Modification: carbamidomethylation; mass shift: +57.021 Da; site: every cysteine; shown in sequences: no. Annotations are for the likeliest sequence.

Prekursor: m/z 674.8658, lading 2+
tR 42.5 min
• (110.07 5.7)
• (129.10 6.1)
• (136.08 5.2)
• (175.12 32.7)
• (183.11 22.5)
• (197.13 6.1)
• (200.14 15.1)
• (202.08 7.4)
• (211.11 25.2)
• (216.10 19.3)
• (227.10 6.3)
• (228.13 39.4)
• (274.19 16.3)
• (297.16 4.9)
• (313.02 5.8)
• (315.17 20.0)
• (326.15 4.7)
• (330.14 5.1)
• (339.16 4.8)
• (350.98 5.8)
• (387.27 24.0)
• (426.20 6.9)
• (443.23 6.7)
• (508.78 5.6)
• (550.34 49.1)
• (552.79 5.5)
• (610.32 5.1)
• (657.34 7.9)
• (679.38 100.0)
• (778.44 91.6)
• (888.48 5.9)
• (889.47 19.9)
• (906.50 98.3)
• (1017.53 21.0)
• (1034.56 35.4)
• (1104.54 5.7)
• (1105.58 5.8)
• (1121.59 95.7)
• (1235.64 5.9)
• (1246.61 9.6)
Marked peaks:
| m/z | ion |
|---|---|
| 136.08 | Imm-Y |
| 175.12 | y(1)+ |
| 200.14 | a(2)+ |
| 202.08 | int(NS) |
| 211.11 | b(2)-NH3+ |
| 216.10 | int(SQ) |
| 228.13 | b(2)+ |
| 274.19 | y(2)+ |
| 297.16 | b(3)-H2O+ |
| 315.17 | b(3)+ |
| 387.27 | y(3)+ |
| 426.20 | b(4)-NH3+ |
| 443.23 | b(4)+ |
| 508.78 | y(8)-H2O++ |
| 550.34 | y(4)+ |
| 552.79 | y(9)-NH3++ |
| 679.38 | y(5)+ |
| 778.44 | y(6)+ |
| 888.48 | y(7)-H2O+ |
| 889.47 | y(7)-NH3+ |
| 906.50 | y(7)+ |
| 1017.53 | y(8)-NH3+ |
| 1034.56 | y(8)+ |
| 1121.59 | y(9)+ |
| 1235.64 | y(10)+ |
Ranking: {"LNSQQVEYLVR": "confident"}
Modifications: none
Chemical formula: C59H97N17O19
Monoisotopic mass: 1347.7147 Da
Mass error: +1.8 ppm
Explained intensity: 88%
Backbone bonds with an ion: 10 of 10
From protein: Putative aspartate aminotransferase, cytoplasmic 2 (GOT1L1, Q8NHS2)
Residues: 356-366
Protein's organism: Homo sapiens
Neutral mass: 1347.717 Da

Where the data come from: The sample under study is from Homo sapiens. The fragmentation method was HCD.